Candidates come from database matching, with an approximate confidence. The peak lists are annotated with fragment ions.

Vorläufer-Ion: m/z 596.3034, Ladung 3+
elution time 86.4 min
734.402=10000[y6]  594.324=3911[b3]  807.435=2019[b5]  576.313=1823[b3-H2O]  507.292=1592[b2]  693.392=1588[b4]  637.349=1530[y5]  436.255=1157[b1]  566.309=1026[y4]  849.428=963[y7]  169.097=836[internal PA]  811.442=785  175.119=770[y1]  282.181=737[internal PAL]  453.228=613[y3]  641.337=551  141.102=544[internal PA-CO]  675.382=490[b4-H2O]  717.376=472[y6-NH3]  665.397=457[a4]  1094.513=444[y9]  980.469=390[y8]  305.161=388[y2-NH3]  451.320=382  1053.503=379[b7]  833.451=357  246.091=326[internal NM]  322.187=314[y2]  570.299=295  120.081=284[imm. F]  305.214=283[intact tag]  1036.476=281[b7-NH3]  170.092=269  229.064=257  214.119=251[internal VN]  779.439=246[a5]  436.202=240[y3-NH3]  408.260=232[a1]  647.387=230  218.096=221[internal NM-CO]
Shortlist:
1. (+304.21)-MASVNMDPALMFR, very strong
Mods: a TMTpro tag on the N-terminus | Monoisotopic mass: 1785.8901 Da | Explained intensity: 92% | Bonds covered: 12 of 12 | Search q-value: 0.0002 | Source protein: Rap guanine nucleotide exchange factor 2 (Rapgef2, F1M386) | Location: 910-922 | Measured neutral mass: 1785.888 Da

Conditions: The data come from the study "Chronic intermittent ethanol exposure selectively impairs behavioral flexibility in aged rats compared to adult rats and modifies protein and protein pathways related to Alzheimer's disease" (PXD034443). Source organism: Rattus norvegicus. Conditions of this sample: material: hippocampus; time: aged (70 weeks old at start); tmt mix: ethanol gavage and water gavage rats; fraction: 10. Digestion: trypsin. The instrument in this experiment was Q Exactive HF.